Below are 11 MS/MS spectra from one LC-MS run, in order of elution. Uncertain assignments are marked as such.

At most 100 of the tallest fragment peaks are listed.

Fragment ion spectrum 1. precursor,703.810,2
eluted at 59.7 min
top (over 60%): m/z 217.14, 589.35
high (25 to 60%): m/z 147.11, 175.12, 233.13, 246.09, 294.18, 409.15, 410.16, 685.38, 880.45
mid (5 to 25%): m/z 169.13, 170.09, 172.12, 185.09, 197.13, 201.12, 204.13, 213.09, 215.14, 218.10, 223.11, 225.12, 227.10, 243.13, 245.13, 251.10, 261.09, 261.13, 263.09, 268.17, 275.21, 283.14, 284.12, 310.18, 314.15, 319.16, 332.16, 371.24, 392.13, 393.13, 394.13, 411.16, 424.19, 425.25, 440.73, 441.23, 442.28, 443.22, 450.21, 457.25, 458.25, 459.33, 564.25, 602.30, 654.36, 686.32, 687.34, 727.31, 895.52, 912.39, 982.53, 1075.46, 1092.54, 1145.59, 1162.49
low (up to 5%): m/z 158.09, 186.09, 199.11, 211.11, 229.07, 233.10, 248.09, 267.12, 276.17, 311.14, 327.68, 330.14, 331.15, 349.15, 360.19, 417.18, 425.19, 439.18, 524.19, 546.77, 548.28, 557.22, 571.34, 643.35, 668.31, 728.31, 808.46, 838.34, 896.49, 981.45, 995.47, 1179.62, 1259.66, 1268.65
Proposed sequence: MLSYGQYNMD[+57.0215]K
Conf.: 40%
Lower-ranked matches: MLSYGQYNMDK[+57.0215], 30%; anything else, 30%
The site of the modification is ambiguous.
Peak assignments under the best match:
217.14 → a2
147.11 → y1
912.39 → y7
1162.49 → y9
245.13 → b2
727.31 → y5
564.25 → y4
332.16 → b3
319.16 → y2
450.21 → y3
314.15 → b3-H2O
1075.46 → y8
838.34 → y6-NH3

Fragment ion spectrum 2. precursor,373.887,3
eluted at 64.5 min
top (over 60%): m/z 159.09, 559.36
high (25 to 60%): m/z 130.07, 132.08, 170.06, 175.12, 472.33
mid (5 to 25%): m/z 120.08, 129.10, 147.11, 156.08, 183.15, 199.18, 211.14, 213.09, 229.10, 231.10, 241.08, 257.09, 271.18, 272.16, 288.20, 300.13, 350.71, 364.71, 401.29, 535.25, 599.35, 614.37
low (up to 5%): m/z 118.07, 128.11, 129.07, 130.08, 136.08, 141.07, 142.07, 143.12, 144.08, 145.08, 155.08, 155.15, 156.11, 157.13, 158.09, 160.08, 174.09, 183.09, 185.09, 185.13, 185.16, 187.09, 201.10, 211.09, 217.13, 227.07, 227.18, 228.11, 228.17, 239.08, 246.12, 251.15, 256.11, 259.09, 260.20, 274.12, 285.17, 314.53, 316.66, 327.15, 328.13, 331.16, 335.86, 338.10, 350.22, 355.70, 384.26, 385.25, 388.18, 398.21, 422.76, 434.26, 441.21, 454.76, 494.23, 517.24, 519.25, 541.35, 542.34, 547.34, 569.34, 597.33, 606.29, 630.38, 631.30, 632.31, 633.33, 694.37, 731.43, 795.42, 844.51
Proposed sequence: IPLTM[+15.9949]LMKR isolated at M+1
Conf.: 55%
Lower-ranked matches: anything else, 45%
Peak assignments:
175.12 → y1
183.15 → a2
211.14 → b2
158.09 → y1-NH3
731.43 → y6-CH4SO
398.21 → y6^2+
795.42 → y6
547.34 → y4
434.26 → y3
630.38 → y5-CH4SO
335.86 → y8^3+
422.76 → y7-CH4SO^2+
454.76 → y7^2+
844.51 → y7-CH4SO
694.37 → y5

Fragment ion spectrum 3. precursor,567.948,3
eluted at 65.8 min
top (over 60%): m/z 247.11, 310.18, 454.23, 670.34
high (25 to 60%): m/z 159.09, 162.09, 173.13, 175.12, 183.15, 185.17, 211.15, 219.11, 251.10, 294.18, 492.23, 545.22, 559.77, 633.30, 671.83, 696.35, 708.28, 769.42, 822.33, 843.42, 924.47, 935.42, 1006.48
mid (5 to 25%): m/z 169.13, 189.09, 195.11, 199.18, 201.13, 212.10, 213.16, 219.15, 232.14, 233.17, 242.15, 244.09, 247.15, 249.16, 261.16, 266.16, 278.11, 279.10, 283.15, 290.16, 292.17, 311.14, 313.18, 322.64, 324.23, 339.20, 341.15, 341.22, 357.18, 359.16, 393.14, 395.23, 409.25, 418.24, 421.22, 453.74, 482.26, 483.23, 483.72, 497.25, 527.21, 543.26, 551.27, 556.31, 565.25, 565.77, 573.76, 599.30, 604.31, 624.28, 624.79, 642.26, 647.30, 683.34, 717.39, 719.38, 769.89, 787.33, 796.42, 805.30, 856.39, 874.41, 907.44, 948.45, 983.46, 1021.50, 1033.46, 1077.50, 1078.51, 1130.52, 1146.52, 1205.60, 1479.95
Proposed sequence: [+26.0157]-YGIHKENDYFVYK
Conf.: 65%
Lower-ranked matches: anything else, 35%
Peak assignments:
310.18 → y2
247.11 → b2
492.23 → b8^2+
219.11 → a2
162.09 → a1
671.83 → y10^2+
573.76 → b9^2+
719.38 → y5
556.31 → y4
983.46 → b8
409.25 → y3
292.17 → y2-H2O
565.25 → b9-NH3^2+
497.25 → b4
483.72 → b8-NH3^2+
647.30 → b10^2+
1078.51 → y8 13C
1077.50 → y8
1146.52 → b9
313.18 → b5^2+
483.23 → b8-H2O^2+
393.14 → int(NDY)
1205.60 → y9
948.45 → y7

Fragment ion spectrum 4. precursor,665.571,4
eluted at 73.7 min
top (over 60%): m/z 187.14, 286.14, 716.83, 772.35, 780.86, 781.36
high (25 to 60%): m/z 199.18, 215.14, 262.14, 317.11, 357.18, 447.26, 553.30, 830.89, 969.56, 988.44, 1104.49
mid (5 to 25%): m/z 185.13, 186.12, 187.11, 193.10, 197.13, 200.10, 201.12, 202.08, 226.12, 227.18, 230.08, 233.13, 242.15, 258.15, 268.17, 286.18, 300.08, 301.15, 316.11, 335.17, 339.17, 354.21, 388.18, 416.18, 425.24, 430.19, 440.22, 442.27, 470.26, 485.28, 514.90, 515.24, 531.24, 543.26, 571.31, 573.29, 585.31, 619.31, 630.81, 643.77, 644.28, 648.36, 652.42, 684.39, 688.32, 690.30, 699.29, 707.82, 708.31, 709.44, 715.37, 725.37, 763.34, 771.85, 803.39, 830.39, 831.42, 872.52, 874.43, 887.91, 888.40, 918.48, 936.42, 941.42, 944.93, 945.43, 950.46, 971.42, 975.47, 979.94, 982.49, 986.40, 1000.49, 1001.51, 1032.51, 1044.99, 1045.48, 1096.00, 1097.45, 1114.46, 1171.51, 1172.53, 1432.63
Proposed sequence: none found

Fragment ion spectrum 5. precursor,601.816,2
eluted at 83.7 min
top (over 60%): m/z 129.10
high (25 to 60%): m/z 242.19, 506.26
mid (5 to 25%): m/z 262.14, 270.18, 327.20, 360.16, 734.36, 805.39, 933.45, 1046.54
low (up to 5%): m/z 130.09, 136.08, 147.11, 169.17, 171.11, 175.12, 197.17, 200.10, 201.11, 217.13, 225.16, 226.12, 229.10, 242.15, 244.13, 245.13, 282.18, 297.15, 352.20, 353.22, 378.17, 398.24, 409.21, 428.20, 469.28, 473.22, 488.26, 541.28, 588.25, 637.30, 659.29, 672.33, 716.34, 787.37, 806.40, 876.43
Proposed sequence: [+57.0215]-VLGAAPMPFDK
Conf.: 90%
Lower-ranked matches: none in contention
Peak assignments:
129.10 → a1
242.19 → a2
506.26 → y4
734.36 → y6
933.45 → y9
327.20 → b3
360.16 → int(PFD)
1046.54 → y10
805.39 → y7
262.14 → y2
270.18 → b2
637.30 → y5
488.26 → y4-H2O
398.24 → b4
297.15 → int(GAAP)
588.25 → int(PMPFD)
217.13 → int(PF-CO)
147.11 → y1
409.21 → y3
229.10 → int(PM)
876.43 → y8
130.09 → y1-NH3
245.13 → int(PF)
473.22 → int(PMPF)
171.11 → int(LG)
716.34 → y6-H2O
200.10 → int(GAA)
201.11 → int(PM-CO)
469.28 → b5
244.13 → y2-H2O

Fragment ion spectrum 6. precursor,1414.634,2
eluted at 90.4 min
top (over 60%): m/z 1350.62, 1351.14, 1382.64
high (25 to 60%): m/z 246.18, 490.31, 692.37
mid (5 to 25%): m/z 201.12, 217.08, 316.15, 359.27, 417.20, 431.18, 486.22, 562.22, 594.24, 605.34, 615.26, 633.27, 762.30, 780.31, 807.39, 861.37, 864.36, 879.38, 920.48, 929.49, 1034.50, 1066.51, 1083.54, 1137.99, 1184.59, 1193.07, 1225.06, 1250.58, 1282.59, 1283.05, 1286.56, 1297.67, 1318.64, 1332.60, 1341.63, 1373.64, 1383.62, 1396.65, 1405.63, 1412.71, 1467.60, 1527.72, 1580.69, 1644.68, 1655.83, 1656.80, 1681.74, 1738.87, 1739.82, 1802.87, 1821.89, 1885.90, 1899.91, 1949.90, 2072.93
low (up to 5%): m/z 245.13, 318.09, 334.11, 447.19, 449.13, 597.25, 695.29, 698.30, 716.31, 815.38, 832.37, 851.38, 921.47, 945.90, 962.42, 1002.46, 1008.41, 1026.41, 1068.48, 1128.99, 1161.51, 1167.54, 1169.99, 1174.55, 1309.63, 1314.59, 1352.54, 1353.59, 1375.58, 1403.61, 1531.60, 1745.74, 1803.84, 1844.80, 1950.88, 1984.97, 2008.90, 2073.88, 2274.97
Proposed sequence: TVDTSEM[+15.9949]VMM[+31.9898]KDDLTYLDSDMLVK
Conf.: 45%
Lower-ranked matches: TVDTSEM[+15.9949]VM[+31.9898]MKDDLTYLDSDMLVK, 40%
The site of the modification is ambiguous.
Peak assignments under the best match:
1382.64 → parent-CH4SO^2+
692.37 → y6
490.31 → y4
246.18 → y2
807.39 → y7
359.27 → y3
1527.72 → y13
920.48 → y8
1083.54 → y9
1184.59 → y10
1297.67 → y11
1412.71 → y12
1655.83 → y14
615.26 → b6-H2O
762.30 → b7-H2O
780.31 → b7
316.15 → b3
879.38 → b8
201.12 → b2
861.37 → b8-H2O
633.27 → b6
605.34 → y5
1283.05 → b22-H2O^2+
1405.63 → parent-H2O^2+
417.20 → b4
1066.51 → y9-NH3
1467.60 → b13-CH4SO
1580.69 → b14-CH4SO
1644.68 → b14
431.18 → int(LDSD)
864.36 → b15-H2O^2+
1949.90 → y16
486.22 → b5-H2O
1681.74 → b15-CH4SO
447.19 → int(SDML)
334.11 → int(SDM)
1531.60 → b13
716.31 → b7-CH4SO
1745.74 → b15
851.38 → a8
945.90 → b16-H2O^2+
449.13 → int(DSDM)
2274.97 → b20-CH4SO
815.38 → b8-CH4SO
1844.80 → b16-CH4SO
318.09 → int(DSD)
1169.99 → b20^2+

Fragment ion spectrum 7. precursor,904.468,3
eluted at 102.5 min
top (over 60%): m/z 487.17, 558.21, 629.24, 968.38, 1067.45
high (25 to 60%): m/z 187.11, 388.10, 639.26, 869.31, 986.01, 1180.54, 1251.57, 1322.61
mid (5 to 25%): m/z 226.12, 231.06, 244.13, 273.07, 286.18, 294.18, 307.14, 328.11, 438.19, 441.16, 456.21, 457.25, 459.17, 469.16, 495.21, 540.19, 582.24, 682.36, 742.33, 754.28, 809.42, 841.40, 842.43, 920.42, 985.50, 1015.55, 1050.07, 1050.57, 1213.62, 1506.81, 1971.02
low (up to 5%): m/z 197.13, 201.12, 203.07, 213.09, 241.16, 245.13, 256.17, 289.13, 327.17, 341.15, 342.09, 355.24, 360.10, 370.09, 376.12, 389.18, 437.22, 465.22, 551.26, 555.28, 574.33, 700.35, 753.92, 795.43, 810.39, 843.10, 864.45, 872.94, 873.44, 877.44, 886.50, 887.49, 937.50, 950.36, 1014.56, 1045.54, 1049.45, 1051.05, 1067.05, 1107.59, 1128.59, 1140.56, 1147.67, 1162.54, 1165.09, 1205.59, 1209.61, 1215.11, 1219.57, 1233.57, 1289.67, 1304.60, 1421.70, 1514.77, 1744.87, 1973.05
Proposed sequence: SVVPDN[+0.9840]KPFGYPFDRPVLPQYFK
Conf.: 90%
Lower-ranked matches: none in contention
Source protein: Arylphorin (100862800, G9I6Y1)
Peak assignments:
187.11 → b2
986.01 → y16^2+
1213.62 → y20^2+
809.42 → y20^3+
682.36 → y5
294.18 → y2
1506.81 → y12
1050.57 → y17^2+ 13C
286.18 → b3
985.50 → b9
1050.07 → y17^2+
457.25 → y3
1971.02 → y16
842.43 → y21^3+
1107.59 → y18^2+
1147.67 → y9
1205.59 → b11
753.92 → y12^2+
1209.61 → b21^2+
795.43 → y6
1165.09 → y19^2+
574.33 → y9^2+

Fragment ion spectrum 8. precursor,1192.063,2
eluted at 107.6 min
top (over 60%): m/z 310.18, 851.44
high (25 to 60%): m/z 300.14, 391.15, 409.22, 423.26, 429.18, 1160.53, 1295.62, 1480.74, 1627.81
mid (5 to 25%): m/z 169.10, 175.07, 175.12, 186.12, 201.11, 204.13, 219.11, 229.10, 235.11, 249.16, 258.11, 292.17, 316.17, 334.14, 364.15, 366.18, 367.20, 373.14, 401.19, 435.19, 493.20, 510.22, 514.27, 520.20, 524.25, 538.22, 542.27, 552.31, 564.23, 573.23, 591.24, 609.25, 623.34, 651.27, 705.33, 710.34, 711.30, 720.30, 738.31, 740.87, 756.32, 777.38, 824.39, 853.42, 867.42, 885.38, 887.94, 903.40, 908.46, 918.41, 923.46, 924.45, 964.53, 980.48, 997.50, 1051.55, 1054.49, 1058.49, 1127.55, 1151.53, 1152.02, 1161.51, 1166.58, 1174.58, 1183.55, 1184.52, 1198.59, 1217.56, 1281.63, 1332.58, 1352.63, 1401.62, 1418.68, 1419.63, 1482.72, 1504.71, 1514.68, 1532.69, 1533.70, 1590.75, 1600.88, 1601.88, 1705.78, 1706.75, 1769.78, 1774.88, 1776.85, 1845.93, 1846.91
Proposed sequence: SSTDFAFFK[+57.0215]EDSLPMAEIYK
Conf.: 75%
Lower-ranked matches: anything else, 25%
Peak assignments:
851.44 → y7
310.18 → y2
429.18 → int(PMAE)
1295.62 → y11
1480.74 → y12
1627.81 → y13
391.15 → b4
423.26 → y3
300.14 → int(PMA)
1533.70 → b13 13C
1532.69 → b13
1166.58 → y10
542.27 → int(PMAEI)
1514.68 → b13-H2O
1774.88 → y14
1183.55 → parent-NH3^2+
1051.55 → y9
591.24 → b6-H2O
552.31 → y4
229.10 → int(PM)
756.32 → b7
623.34 → y5
538.22 → b5
373.14 → b4-H2O
1332.58 → b11
175.07 → b2
520.20 → b5-H2O
1217.56 → b10
923.46 → y15^2+
510.22 → a5
1846.91 → y15 13C
738.31 → b7-H2O
885.38 → b8-H2O
334.14 → int(DFA)
964.53 → y8
705.33 → int(PMAEIY)
201.11 → int(PM-CO)
903.40 → b8
219.11 → int(FA)
887.94 → y14^2+
1845.93 → y15
364.15 → int(TDF)
258.11 → b3-H2O
292.17 → y2-H2O
435.19 → int(TDFA)
366.18 → int(FAF)
740.87 → y12^2+
1504.71 → a13

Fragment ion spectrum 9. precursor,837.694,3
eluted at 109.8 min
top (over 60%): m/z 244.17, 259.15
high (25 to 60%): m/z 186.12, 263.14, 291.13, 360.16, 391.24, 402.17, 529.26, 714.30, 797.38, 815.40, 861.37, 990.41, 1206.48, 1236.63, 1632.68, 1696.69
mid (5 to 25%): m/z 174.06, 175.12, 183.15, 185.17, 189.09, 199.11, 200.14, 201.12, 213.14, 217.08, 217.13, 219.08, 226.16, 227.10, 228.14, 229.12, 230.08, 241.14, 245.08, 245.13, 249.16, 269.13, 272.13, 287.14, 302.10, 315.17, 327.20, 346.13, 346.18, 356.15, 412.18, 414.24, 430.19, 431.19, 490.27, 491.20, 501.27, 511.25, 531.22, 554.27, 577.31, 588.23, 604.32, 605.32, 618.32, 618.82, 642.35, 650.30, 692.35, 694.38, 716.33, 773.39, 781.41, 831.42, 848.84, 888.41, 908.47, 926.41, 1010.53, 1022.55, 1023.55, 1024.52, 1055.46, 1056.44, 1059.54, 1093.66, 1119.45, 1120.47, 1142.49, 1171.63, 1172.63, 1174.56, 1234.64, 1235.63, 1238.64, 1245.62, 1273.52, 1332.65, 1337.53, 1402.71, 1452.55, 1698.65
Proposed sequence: [+42.0106]-MLDEGKVPFDMSEEFC[+57.0215]YM[+15.9949]PK
Conf.: 85%
Lower-ranked matches: anything else, 15%
Peak assignments:
259.15 → a2
244.17 → y2
815.40 → b7
797.38 → b7-H2O
861.37 → y6
360.16 → int(PFD)
714.30 → y5
1696.69 → y13
402.17 → b3
1206.48 → y9
990.41 → y7
1632.68 → b14-H2O
269.13 → b2-H2O
287.14 → b2
1142.49 → y9-CH4SO
430.19 → int(DEGK)
926.41 → y7-CH4SO
554.27 → y4
650.30 → y5-CH4SO
1119.45 → y8
1055.46 → y17^2+
1174.56 → b10
414.24 → int(EGKV)
226.16 → y2-H2O
531.22 → b4
327.20 → y3-CH4SO
716.33 → b6
1059.54 → b9
491.20 → int(PFDM)
1337.53 → y10
315.17 → int(EGK)
302.10 → int(DEG)
431.19 → y6^2+
346.13 → int(SEE)
1452.55 → y11
588.23 → b5
1273.52 → y10-CH4SO
174.06 → b1
848.84 → y13^2+

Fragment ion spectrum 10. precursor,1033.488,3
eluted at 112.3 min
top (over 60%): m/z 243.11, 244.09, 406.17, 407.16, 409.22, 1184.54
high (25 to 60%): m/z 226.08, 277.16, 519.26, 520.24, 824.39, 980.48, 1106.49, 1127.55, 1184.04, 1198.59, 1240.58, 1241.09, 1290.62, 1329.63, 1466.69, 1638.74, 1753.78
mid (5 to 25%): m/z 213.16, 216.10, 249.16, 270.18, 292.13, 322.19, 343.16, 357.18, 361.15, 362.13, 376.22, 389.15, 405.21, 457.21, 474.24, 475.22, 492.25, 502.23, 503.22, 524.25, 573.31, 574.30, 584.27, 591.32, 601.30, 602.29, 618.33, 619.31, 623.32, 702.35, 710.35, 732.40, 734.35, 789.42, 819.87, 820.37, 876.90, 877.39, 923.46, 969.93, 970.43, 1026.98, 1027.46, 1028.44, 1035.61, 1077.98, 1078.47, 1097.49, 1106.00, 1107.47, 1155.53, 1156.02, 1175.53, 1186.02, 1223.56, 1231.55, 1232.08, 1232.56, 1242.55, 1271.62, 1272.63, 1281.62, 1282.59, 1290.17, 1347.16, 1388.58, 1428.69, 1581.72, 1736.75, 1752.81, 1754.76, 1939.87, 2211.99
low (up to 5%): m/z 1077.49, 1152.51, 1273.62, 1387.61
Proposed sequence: NQYLVLGVGTNWN[+0.9840]GDHMAFGVNSVDSFR
Conf.: 95%
Lower-ranked matches: none in contention
Peak assignments:
243.11 → b2
406.17 → b3
409.22 → y3
1184.54 → y22^2+
1198.59 → y11
1241.09 → y23^2+
980.48 → y9
1106.49 → y20^2+
1127.55 → y10
277.16 → int(YL)
1466.69 → y13
824.39 → y7
1329.63 → y12
226.08 → b2-NH3
1753.78 → y16
519.26 → b4
1638.74 → y15
1290.62 → y24^2+
249.16 → int(YL-CO)
216.10 → int(TN)
1232.56 → y23-NH3^2+
710.35 → y6
524.25 → y4
376.22 → int(YLV)
1175.53 → y22-H2O^2+
1156.02 → y21^2+
389.15 → b3-NH3
970.43 → y17^2+
502.23 → b4-NH3
1232.08 → y23-H2O^2+
618.33 → b5
1027.46 → y18^2+
1347.16 → y25^2+
1752.81 → b16-NH3
1097.49 → y20-H2O^2+
877.39 → y16^2+
213.16 → int(LV)
923.46 → y8
601.30 → b5-NH3
1077.98 → y19^2+
1939.87 → y17
820.37 → y15^2+ 13C
270.18 → int(VLG)
292.13 → int(QY)
1581.72 → y14
623.32 → y5
322.19 → y2
405.21 → int(QYL)
1281.62 → y24-H2O^2+
2211.99 → y20
819.87 → y15^2+
876.90 → b16-NH3^2+
1428.69 → y26^2+
1736.75 → y16-NH3

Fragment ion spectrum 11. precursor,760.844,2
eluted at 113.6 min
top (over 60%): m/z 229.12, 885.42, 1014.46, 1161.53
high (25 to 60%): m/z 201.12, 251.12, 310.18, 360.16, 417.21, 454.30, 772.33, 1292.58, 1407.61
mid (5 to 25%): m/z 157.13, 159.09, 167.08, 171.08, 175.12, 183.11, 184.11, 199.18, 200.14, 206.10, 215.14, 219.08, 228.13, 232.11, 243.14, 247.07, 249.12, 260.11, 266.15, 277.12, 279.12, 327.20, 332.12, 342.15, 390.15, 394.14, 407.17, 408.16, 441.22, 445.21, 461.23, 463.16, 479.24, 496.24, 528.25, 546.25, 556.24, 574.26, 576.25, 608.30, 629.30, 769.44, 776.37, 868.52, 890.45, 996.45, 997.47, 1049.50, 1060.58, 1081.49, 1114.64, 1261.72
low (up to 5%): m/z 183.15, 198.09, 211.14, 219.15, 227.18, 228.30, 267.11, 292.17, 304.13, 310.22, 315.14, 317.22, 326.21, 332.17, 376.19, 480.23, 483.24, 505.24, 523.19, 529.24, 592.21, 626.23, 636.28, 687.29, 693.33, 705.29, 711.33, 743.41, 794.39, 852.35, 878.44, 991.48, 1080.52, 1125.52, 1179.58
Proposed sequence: LDMFELD[-18.0106]SFMYK
Conf.: 60%
Lower-ranked matches: LDMFELDS[-18.0106]FMYK, 30%
The site of the modification is ambiguous.
Peak assignments under the best match:
229.12 → b2
1014.46 → y8
1161.53 → y9
885.42 → y7
251.12 → int(MF-CO)
201.12 → a2
310.18 → y2
772.33 → y6
360.16 → b3
1292.58 → y10
1407.61 → y11
441.22 → y3
277.12 → int(FE)
996.45 → y8-H2O
463.16 → int(D[-18.0106]SFM)
445.21 → int(LD[-18.0106]SF)
279.12 → int(MF)
249.12 → int(FE-CO)
247.07 → int(DM)
219.08 → int(DM-CO)
408.16 → int(MFE)
342.15 → b3-H2O
390.15 → int(MFE-H2O)
394.14 → int(DMF)
243.14 → int(EL)
215.14 → int(EL-CO)
332.17 → a3
523.19 → int(DMFE)
292.17 → y2-H2O

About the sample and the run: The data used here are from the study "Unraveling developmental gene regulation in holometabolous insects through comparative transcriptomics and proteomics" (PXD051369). This one is from Bombyx mori. The protease here was trypsin. The spectra come from Orbitrap Exploris 480, and fragmentation was by HCD.